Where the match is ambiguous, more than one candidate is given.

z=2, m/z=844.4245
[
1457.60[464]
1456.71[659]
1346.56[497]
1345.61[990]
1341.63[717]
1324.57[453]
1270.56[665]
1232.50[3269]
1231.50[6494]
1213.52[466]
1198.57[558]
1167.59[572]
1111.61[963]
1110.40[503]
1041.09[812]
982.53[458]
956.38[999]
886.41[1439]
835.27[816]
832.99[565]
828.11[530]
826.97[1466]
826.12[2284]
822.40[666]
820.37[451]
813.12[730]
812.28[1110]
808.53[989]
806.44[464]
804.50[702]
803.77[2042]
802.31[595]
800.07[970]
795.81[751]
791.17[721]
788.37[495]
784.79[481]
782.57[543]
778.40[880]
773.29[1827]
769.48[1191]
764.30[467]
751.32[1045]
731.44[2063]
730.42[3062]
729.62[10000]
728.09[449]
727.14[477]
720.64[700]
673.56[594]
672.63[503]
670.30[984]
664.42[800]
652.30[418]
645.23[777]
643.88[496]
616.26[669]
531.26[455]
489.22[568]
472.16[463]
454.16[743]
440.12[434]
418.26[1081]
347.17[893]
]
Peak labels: 347.17: y_3, 418.26: y_4, 531.26: y_5, 645.23: y_6, 773.29: y_7, 886.41: y_8, 1231.50: y_11, 616.26: y_11(2+), 1345.61: y_12, 729.62: y_13(2+), 802.31: b_8, 1270.56: b_12, 1341.63: b_13, 1456.71: b_14, 1213.52: y_11-18, 664.42: y_12-18(2+), 800.07: y_15-18(2+), 440.12: b_5-17, 1324.57: b_13-17, 835.27: parent-18(2+), 1232.50: y_11+i, 1346.56: y_12+i, 1457.60: b_14+i
Proposed peptide: AASLNPTM(ox)IQNIAN(deam)GR - confident
Formula: C69H118N22O25S
Monoisotopic mass: 1686.8359 Da
Matched intensity: 50%
Bond coverage: 10 of 15
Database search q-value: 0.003
Residues whose order the peaks leave open: A1-S3, P6-M8, G15-R16

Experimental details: enzyme=trypsin. The fragmentation method was CID, and the measurements were made on LTQ Orbitrap Velos. Fragment m/z values are accurate only to about 0.5.